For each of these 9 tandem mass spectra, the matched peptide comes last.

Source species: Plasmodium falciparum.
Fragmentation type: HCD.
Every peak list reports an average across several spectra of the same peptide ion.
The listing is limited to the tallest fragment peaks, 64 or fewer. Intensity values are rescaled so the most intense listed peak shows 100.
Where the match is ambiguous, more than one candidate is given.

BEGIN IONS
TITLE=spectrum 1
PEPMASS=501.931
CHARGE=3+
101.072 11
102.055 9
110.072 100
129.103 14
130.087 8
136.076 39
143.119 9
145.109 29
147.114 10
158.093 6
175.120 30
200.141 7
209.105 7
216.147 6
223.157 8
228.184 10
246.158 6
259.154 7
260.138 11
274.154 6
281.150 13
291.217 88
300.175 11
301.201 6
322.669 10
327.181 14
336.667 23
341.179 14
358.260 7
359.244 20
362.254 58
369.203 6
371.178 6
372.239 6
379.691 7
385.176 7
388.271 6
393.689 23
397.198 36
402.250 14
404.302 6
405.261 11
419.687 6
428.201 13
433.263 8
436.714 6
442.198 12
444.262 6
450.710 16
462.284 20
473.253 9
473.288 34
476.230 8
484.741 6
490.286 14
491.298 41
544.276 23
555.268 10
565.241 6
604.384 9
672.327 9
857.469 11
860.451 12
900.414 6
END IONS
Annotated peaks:
ion	m/z
y1	291.217
y2	362.254
y3	491.298
y4	604.384
b1	260.138
b2	397.198
b4	672.327
b4^2+	336.667
b5^2+	393.689
b6	900.414
b6^2+	450.710
y3-18	473.288
b5-17^2+	385.176
b6-17^2+	442.198
a2	369.203
imm Q	101.072
imm E	102.055
imm H	110.072
tag ion	145.109
Proposed sequence: [iTRAQ4plex]-DHFQNNIEAK[iTRAQ4plex] - secure, 99%
Modified residues: an iTRAQ 4-plex tag on the N-terminus and an iTRAQ 4-plex tag on K10
Molecular formula: C60[13C]6H102N18[15N]2O20
Calculated monoisotopic mass: 1502.7721 Da
Share of listed intensity explained: 52%

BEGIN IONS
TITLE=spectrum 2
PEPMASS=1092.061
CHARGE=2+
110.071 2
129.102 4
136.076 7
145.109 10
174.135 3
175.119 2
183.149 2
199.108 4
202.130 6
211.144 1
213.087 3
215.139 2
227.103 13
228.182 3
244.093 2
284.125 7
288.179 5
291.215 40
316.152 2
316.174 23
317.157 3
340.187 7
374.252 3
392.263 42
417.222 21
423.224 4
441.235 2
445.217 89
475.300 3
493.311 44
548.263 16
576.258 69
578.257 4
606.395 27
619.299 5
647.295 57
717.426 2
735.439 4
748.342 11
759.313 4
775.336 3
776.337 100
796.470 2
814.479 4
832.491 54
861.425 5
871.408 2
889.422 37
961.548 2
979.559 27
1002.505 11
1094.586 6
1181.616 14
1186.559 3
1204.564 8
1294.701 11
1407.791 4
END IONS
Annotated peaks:
ion	m/z
y1	291.215
y2	392.263
y3	493.311
y4	606.395
y5	735.439
y6	832.491
y7	979.559
y8	1094.586
y9	1181.616
y10	1294.701
y11	1407.791
b1	202.130
b2	316.174
b3	445.217
b4	576.258
b5	647.295
b6	776.337
b7	889.422
b8	1002.505
b10	1204.564
y2-18	374.252
y3-18	475.300
y5-18	717.426
y6-18	814.479
y7-18	961.548
b6-17	759.313
b7-18	871.408
b10-18	1186.559
a1	174.135
a2	288.179
a3	417.222
a4	548.263
a5	619.299
a6	748.342
a7	861.425
PE-28 internal	199.108
LT internal	215.139
PE internal	227.103
NE internal	244.093
LSD internal	316.152
PEL internal	340.187
PELT internal	441.235
tag ion	145.109
Proposed sequence: [iTRAQ4plex]-GNEMAEILSDFPELTTK[iTRAQ4plex] - secure, 99%
Modified residues: an iTRAQ 4-plex tag on the N-terminus and an iTRAQ 4-plex tag on K17
Molecular formula: C90[13C]6H155N21[15N]2O32S
Calculated monoisotopic mass: 2182.1071 Da
Share of listed intensity explained: 94%
Protein match: V-type proton ATPase catalytic subunit A (vapA, Q76NM6)
Protein positions: 275-291

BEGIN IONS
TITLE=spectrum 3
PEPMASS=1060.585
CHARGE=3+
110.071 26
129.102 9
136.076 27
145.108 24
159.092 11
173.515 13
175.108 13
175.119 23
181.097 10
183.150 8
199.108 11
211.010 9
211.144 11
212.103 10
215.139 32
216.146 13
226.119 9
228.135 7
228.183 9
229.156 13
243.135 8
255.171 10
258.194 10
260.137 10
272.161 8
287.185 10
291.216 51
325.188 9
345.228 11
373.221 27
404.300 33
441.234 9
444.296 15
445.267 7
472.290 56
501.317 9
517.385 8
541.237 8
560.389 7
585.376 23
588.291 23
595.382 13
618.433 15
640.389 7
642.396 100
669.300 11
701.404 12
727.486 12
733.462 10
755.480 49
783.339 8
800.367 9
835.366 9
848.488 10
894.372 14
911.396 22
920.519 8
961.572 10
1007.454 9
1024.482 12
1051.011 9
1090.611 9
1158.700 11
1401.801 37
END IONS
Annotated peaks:
ion	m/z
y1	291.216
y2	404.300
y3	517.385
y4	618.433
y5	733.462
y6	848.488
y7	961.572
y8	1090.611
y11	1401.801
y11^2+	701.404
b1	260.137
b2	373.221
b3	472.290
b4	585.376
b5	642.396
b6	755.480
a2	345.228
a3	444.296
a6	727.486
PT-18 internal	181.097
IP-28 internal	183.150
PT internal	199.108
IP internal	211.144
PN internal	212.103
TI internal	215.139
IE internal	243.135
IPN internal	325.188
PTIE internal	441.234
PNNTN internal	541.237
PNNTNQ internal	669.300
tag ion	145.108
Proposed sequence: [iTRAQ4plex]-DIVIGIPNNTNQNQIPTIELDDTILK[iTRAQ4plex] - secure, 99%
Modified residues: an iTRAQ 4-plex tag on the N-terminus and an iTRAQ 4-plex tag on K26
Molecular formula: C134[13C]6H235N35[15N]2O46
Calculated monoisotopic mass: 3178.7329 Da
Share of listed intensity explained: 62%

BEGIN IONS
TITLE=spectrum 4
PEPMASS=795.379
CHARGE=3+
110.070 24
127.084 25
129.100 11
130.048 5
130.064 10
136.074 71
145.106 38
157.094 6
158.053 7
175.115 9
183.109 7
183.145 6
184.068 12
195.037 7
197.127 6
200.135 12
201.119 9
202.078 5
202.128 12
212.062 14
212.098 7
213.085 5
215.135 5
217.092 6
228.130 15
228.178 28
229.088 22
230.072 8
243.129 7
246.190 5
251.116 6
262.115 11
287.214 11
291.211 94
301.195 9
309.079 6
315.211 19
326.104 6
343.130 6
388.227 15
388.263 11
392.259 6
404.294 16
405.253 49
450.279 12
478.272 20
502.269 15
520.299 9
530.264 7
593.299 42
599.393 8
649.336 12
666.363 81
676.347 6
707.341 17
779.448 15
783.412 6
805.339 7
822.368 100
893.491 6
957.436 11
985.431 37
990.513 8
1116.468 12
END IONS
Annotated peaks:
ion	m/z
y1	291.211
y2	405.253
y4	666.363
y5	779.448
y6	893.491
b1	202.128
b2	315.211
b3	478.272
b4	593.299
b5	707.341
b6	822.368
b7	985.431
b8	1116.468
y2-17	388.227
y3-17	502.269
y4-17	649.336
y7-17	990.513
b6-17	805.339
a2	287.214
a3	450.279
a7	957.436
NI-28 internal	200.135
DN-28 internal	202.078
NI internal	228.130
NN internal	229.088
DN internal	230.072
FN internal	262.115
NNN internal	343.130
imm Y	136.074
tag ion	145.106
Proposed sequence: [iTRAQ4plex]-GLYDNDYMFNNNIFNNK[iTRAQ4plex] - secure, 99%
Modified residues: an iTRAQ 4-plex tag on the N-terminus and an iTRAQ 4-plex tag on K17
Molecular formula: C101[13C]6H154N26[15N]2O32S
Calculated monoisotopic mass: 2383.1147 Da
Share of listed intensity explained: 71%

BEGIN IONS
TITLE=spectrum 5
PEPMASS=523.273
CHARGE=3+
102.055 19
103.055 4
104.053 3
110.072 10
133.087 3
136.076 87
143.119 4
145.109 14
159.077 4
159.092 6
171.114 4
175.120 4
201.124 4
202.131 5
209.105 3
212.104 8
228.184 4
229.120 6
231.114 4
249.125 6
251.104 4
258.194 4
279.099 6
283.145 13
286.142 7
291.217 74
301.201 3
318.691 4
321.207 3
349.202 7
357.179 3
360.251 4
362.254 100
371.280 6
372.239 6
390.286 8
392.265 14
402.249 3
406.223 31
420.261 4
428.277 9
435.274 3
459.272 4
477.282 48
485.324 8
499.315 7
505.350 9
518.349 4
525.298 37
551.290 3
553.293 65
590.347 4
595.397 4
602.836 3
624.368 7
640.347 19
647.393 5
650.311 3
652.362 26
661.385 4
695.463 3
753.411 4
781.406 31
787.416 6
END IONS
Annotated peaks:
ion	m/z
y1	291.217
y2	362.254
y3	477.282
y4	640.347
y5	787.416
b1	202.131
b2	349.202
b3	406.223
b4	553.293
b5	652.362
b6	781.406
y3-18	459.272
a2	321.207
a4	525.298
a5	624.368
a6	753.411
VE-28 internal	201.124
VE internal	229.120
YD-28 internal	251.104
YD internal	279.099
imm E	102.055
imm Y	136.076
tag ion	145.109
Proposed sequence: [iTRAQ4plex]-GFGFVEFYDAK[iTRAQ4plex] - secure, 99%
Modified residues: an iTRAQ 4-plex tag on the N-terminus and an iTRAQ 4-plex tag on K11
Molecular formula: C71[13C]6H106N14[15N]2O19
Calculated monoisotopic mass: 1566.7962 Da
Share of listed intensity explained: 74%

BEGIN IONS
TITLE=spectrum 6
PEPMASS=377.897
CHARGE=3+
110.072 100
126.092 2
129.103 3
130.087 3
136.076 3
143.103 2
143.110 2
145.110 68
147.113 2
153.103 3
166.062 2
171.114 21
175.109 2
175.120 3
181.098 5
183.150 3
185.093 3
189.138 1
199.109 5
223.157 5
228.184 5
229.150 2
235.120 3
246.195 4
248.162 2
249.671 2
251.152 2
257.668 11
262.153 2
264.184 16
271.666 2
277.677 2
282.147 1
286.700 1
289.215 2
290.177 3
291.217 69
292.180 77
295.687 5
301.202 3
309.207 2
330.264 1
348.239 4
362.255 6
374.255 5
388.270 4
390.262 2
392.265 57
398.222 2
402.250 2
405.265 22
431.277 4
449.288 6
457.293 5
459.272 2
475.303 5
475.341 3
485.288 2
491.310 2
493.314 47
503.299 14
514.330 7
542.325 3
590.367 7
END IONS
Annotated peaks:
ion	m/z
y1	291.217
y2	392.265
y3	493.314
y4	590.367
y4^2+	295.687
b1	292.180
b2	405.265
b3	542.325
b3^2+	271.666
y2-18	374.255
y3-18	475.303
a1	264.184
a3	514.330
PT-28 internal	171.114
PT-18 internal	181.098
PT internal	199.109
IH-28 internal	223.157
HP internal	235.120
IH internal	251.152
imm H	110.072
tag ion	145.110
Proposed sequence: [iTRAQ4plex]-FIHPTTK[iTRAQ4plex] - secure, 99%
Modified residues: an iTRAQ 4-plex tag on the N-terminus and an iTRAQ 4-plex tag on K7
Molecular formula: C48[13C]6H86N12[15N]2O12
Calculated monoisotopic mass: 1130.6692 Da
Share of listed intensity explained: 80%

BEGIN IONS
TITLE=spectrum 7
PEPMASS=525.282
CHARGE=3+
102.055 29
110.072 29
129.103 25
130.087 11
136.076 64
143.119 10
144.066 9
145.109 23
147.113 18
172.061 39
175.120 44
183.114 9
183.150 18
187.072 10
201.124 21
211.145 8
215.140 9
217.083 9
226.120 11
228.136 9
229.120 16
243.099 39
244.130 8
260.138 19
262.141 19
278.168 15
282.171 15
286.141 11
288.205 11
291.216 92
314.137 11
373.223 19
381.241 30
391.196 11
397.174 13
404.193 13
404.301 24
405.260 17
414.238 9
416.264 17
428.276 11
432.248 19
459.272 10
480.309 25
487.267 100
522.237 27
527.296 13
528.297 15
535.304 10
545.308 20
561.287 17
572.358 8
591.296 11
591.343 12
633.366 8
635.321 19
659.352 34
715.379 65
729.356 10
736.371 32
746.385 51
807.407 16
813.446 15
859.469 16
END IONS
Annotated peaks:
ion	m/z
y1	175.120
y2	288.205
y3	416.264
y4	545.308
y5	659.352
y6	746.385
y7	859.469
b1	260.138
b2	373.223
b3	487.267
b5	715.379
y4-18	527.296
y6-17	729.356
a3	459.272
imm E	102.055
tag ion	145.109
Proposed sequence: [iTRAQ4plex]-DLNIDLSNEQIR - secure, 99%
Modified residues: an iTRAQ 4-plex tag on the N-terminus
Molecular formula: C63[13C]3H112N19[15N]O24
Calculated monoisotopic mass: 1572.8229 Da
Share of listed intensity explained: 35%

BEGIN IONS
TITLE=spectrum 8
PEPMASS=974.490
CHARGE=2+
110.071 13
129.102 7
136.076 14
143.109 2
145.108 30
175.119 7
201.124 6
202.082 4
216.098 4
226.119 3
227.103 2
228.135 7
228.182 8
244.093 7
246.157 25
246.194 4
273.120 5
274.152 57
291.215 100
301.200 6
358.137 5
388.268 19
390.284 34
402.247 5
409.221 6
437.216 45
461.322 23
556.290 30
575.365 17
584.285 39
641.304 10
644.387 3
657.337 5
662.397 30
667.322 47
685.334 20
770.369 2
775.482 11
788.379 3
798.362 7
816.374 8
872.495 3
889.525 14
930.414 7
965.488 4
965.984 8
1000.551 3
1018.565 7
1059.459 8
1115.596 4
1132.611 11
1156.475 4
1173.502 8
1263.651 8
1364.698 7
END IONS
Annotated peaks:
ion	m/z
y1	291.215
y2	390.284
y3	461.322
y4	575.365
y5	662.397
y6	775.482
y7	889.525
y8	1018.565
y9	1132.611
y10	1263.651
y11	1364.698
b1	274.152
b2	437.216
b3	584.285
b4	685.334
b5	816.374
b6	930.414
b7	1059.459
b8	1173.502
y5-18	644.387
y7-17	872.495
y8-18	1000.551
b4-18	667.322
b5-18	798.362
b8-17	1156.475
a1	246.157
a2	409.221
a3	556.290
a4	657.337
a5	788.379
p-18^2+	965.488
p-17^2+	965.984
LS internal	201.124
SN internal	202.082
NE-28 internal	216.098
NL internal	228.135
NE internal	244.093
SNA internal	273.120
NEN internal	358.137
imm Y	136.076
tag ion	145.108
Proposed sequence: [iTRAQ4plex]-EYFTMNENLSNAVK[iTRAQ4plex] - secure, 99%
Modified residues: an iTRAQ 4-plex tag on the N-terminus and an iTRAQ 4-plex tag on K14
Molecular formula: C80[13C]6H134N20[15N]2O27S
Calculated monoisotopic mass: 1946.9651 Da
Share of listed intensity explained: 88%

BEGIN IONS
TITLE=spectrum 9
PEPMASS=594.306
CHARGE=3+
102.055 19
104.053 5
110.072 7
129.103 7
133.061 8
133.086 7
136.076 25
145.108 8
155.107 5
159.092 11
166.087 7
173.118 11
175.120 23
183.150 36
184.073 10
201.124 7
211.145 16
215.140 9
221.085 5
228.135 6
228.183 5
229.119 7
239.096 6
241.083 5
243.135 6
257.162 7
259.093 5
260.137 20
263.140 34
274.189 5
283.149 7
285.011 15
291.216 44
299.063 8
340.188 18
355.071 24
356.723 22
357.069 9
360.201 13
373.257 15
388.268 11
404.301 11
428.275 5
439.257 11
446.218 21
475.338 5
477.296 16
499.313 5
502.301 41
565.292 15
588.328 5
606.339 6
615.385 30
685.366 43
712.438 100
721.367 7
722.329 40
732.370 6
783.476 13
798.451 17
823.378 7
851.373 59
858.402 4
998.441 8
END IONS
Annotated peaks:
ion	m/z
y1	175.120
y2	274.189
y3	373.257
y4	502.301
y5	615.385
y6	712.438
y6^2+	356.723
y7	783.476
b1	260.137
b2	446.218
b4	722.329
b5	851.373
b6	998.441
y2-17	257.162
a3	565.292
a5	823.378
PI-28 internal	183.150
EV-28 internal	201.124
PI internal	211.145
IE-28 internal	215.140
EV internal	229.119
EE-18 internal	241.083
IE internal	243.135
EE internal	259.093
PIE internal	340.188
PIEV internal	439.257
imm E	102.055
imm W	159.092
tag ion	145.108
Proposed sequence: [iTRAQ4plex]-DWFEEFAPIEVVR - secure, 99%
Modified residues: an iTRAQ 4-plex tag on the N-terminus
Molecular formula: C82[13C]3H121N18[15N]O23
Calculated monoisotopic mass: 1779.8954 Da
Share of listed intensity explained: 59%
Protein match: Protein SEY1 homolog (SEY1, Q8ILT5)
Protein positions: 188-200